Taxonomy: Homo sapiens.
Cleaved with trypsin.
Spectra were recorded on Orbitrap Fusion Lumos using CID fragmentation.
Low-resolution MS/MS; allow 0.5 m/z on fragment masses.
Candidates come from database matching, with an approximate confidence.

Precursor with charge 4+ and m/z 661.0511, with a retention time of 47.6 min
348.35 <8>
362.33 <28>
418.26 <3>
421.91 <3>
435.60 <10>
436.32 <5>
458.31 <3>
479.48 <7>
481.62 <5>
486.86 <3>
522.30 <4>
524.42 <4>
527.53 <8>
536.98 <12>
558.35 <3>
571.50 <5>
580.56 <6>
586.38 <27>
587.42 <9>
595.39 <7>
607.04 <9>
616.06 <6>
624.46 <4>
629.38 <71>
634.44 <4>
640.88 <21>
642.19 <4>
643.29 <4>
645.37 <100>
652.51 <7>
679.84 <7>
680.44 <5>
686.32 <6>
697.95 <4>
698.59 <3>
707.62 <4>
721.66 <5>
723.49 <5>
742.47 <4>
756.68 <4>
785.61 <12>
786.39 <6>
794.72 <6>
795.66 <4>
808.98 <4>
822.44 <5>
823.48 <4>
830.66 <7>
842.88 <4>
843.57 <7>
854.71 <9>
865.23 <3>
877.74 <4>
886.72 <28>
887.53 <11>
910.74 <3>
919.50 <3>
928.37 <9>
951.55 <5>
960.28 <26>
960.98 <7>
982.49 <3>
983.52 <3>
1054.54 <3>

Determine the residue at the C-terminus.
R, that is, arginine.

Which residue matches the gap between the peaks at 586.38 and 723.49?
They sit 137.11 apart, and that matches histidine (H) (residue mass 137.06).

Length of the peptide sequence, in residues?
The peptide has 21 residues.

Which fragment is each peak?
522.30 → y4
822.44 → y6 +YH
982.49 → y7 +C[Carbamidomethyl]
527.53 → y8^2 +A
785.61 → y13^2
842.88 → y14^2 +D
886.72 → y15^2 +S
960.28 → y16^2 +F
418.26 → b2 +[TMT6plex]-GM
586.38 → b4 +PA
723.49 → b5 +H
362.33 → b5^2
435.60 → b6^2 +F
536.98 → b8^2 +SD
1054.54 → b8-H2O
607.04 → b10-H2O^2
587.42 → b4 M+1

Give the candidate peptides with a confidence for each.
[TMT6plex]-GMPAHFSDSAQTEAC[Carbamidomethyl]YHM[Oxidation]LSR [99%]